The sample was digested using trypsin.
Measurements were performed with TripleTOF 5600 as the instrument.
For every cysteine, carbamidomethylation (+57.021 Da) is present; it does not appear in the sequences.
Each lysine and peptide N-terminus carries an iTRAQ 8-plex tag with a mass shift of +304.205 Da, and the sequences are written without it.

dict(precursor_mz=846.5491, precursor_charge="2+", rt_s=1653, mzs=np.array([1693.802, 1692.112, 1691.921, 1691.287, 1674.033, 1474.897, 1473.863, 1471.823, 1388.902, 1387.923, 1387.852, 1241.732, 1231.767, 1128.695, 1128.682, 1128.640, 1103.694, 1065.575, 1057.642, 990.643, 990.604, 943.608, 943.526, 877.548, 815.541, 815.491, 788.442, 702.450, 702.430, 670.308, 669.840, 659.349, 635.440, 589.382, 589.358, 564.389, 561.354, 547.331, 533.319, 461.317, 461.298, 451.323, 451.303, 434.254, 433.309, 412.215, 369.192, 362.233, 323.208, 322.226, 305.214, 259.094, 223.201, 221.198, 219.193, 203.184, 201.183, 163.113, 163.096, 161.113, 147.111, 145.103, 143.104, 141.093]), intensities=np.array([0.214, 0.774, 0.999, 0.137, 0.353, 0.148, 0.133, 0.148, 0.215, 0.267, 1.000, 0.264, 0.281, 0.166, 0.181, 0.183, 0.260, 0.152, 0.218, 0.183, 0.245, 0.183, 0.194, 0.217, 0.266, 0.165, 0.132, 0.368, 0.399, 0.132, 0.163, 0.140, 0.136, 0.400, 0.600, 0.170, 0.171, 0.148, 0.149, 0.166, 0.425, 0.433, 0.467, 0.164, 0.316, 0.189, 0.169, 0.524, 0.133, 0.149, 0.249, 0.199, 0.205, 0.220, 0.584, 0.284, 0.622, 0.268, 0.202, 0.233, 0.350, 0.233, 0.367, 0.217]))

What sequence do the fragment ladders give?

At charge 2+, a precursor m/z of 846.5491 gives a neutral mass of 1691.084 Da.

y-ion series, C-terminus onward, starting at 19.018 (water plus a proton):
y1 451.323: +432.305 = K(+304.21)
y3 635.440: +184.117 = a gap that fits A + L/I (order open)
y5 877.548: +242.108 = a gap that fits E + L/I, or N + Q (order open)
y6 990.643: +113.095 = L/I
y8 1231.767: +241.124 = a gap that fits L/I + Q (order open)
Last y ion to whole peptide (MH+): 460.32 = a gap consistent with R, after taking off the terminal +304.21

Beginning at a proton (1.007), read the b ions from the N-terminus:
b1 362.233: +361.226 = G with the terminal +304.21
b2 461.298: +99.065 = V
b3 589.358: +128.060 = Q
b4 702.450: +113.092 = L/I
b5 815.541: +113.091 = L/I
b7 1057.642: +242.101 = a gap that fits N + Q (order open)
b8 1128.682: +71.040 = A
Subtracting water and the last b ion from MH+: 545.40 = a gap that fits K(+304.21) + L/I (order open)

The complement of y 451.323 lies 113.09 from b 1128.682: L/I

That gives GVQLL[gap 242.101]ALK; these steps do not settle the rest. I and L are not distinguished.

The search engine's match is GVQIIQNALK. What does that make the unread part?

QN accounts for the 242.101 gap (calc. 242.102).
Total: 1691.056 Da calculated, 1691.084 Da from the precursor.

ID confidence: 99%
Marked peaks: 305.214 is cleaved tag | 362.233 is b1 | 433.309 is a2 | 451.323 is y1 | 461.298 is b2 | 589.358 is b3 | 635.440 is y3 | 702.450 is b4 | 815.541 is b5 | 877.548 is y5 | 990.643 is y6 | 1057.642 is b7 | 1103.694 is y7 | 1128.682 is b8 | 1231.767 is y8 | 1241.732 is b9